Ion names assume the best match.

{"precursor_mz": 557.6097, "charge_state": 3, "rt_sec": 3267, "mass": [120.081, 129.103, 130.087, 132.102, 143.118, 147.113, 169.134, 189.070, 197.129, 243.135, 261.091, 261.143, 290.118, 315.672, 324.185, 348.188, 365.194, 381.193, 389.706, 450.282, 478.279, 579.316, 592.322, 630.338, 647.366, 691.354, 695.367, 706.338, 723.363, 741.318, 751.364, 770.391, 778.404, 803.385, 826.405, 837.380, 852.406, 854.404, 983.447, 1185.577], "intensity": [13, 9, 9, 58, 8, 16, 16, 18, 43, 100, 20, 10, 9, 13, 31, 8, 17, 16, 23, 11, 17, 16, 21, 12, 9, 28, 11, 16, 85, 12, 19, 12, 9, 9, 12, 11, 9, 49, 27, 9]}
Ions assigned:
| m/z | ion |
|---|---|
| 120.08 | F immonium |
| 129.10 | y1-H2O |
| 130.09 | y1-NH3 |
| 147.11 | y1 |
| 189.07 | b2 |
| 197.13 | y3++ |
| 290.12 | b3 |
| 579.32 | y5 |
| 691.35 | y13++ |
| 751.36 | y7 |
| 770.39 | y15++ |
| 1185.58 | y11 |
Top hit: MGTPVLEAVGDGEFVK and a sodium ion in place of a proton (+21.982 Da), position not fixed by the fragments [90%]
Source protein: Phosphoenolpyruvate carboxykinase, cytosolic [GTP] (PCK1, P35558); Neutral mass: 1669.807 Da

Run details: The biological material was derived from Homo sapiens. Protease used: trypsin. The measurements used Q Exactive as the mass spectrometer and HCD for fragmentation.